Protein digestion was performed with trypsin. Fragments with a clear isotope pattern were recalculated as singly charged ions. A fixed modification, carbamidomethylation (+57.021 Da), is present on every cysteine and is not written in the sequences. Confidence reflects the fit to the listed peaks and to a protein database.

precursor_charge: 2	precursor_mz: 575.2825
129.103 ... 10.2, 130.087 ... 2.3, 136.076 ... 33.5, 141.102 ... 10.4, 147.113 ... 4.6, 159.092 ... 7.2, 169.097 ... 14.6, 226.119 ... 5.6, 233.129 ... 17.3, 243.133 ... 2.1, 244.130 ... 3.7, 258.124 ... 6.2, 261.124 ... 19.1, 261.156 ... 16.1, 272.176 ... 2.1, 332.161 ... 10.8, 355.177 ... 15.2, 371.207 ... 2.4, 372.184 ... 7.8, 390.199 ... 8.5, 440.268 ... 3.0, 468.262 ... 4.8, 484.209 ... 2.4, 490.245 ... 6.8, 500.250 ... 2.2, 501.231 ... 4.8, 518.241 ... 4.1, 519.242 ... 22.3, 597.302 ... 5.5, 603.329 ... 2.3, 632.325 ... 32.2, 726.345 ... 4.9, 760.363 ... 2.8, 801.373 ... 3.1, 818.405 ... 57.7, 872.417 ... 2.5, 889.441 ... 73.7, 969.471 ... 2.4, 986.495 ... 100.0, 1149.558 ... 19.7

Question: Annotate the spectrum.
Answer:
* 147.113 = y1
* 261.156 = y2
* 390.199 = y3
* 519.242 = y4
* 632.325 = y5
* 818.405 = y6
* 889.441 = y7
* 986.495 = y8
* 261.124 = b2
* 332.161 = b3
* 518.241 = b4
* 760.363 = b6
* 129.103 = y1-H2O
* 130.087 = y1-NH3
* 244.130 = y2-NH3
* 501.231 = y4-H2O
* 801.373 = y6-NH3
* 872.417 = y7-NH3
* 969.471 = y8-NH3
* 233.129 = a2
* 490.245 = a4
* 1149.558 = precursor
* 141.102 = int. PA-CO
* 169.097 = int. PA
* 243.133 = int. IE
* 258.124 = int. AW
* 355.177 = int. PAW
* 371.207 = int. AWI
* 468.262 = int. PAWI
* 500.250 = int. AWIE
* 597.302 = int. PAWIE
* 726.345 = int. PAWIEE
* 136.076 = imm Y
* 159.092 = imm W

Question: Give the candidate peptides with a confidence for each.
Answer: YPAWIEENK - 99%

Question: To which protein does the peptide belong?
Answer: Peroxin-19 (LOC113502380, A0A7E5WH76, Trichoplusia ni), residues 200 to 208.